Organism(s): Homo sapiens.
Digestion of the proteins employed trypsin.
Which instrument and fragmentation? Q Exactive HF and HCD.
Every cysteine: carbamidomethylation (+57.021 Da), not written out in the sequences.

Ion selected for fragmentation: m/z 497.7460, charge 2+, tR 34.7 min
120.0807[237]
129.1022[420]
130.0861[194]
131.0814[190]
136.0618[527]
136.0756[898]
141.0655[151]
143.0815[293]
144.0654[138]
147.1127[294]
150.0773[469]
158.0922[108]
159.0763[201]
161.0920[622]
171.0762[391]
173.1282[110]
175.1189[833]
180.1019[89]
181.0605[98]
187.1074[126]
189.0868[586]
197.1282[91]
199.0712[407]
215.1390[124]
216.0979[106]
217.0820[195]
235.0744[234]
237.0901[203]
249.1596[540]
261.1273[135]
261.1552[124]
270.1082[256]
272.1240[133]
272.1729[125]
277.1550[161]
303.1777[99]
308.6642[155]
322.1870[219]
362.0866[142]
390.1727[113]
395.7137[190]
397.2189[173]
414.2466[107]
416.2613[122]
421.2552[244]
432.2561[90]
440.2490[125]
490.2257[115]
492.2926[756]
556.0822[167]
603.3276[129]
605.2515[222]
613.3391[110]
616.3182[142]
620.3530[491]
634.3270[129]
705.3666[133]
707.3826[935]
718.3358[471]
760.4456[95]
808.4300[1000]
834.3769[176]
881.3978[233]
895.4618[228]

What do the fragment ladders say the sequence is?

Precursor record: m/z 497.7460 | charge 2+ | neutral mass 993.477 Da.

y ladder (C-terminus first), start = water + proton (19.018):
y1 147.1127: +128.0949 = K
y2 261.1552: +114.0425 = N
y4 490.2257: +229.0705 = a gap that fits D + N (order open)
y5 605.2515: +115.0258 = D
y6 718.3358: +113.0843 = L/I
y7 881.3978: +163.0620 = Y
Spacing between the final y ion and MH+: 113.09 = L/I

From these steps alone: LYLD[229.0705 Da]NK. Mass does not tell L from I, so L stands for either.

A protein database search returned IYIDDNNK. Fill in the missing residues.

229.0705 Da is DN, whose residues add up to 229.070.
The whole peptide comes to 993.477 Da, against 993.477 measured.

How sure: confident
Ions assigned:
129.1022  y1-H2O
130.0861  y1-NH3
136.0756  immonium Y
147.1127  y1
249.1596  a2
261.1552  y2
277.1550  b2
490.2257  y4
605.2515  y5
718.3358  y6
881.3978  y7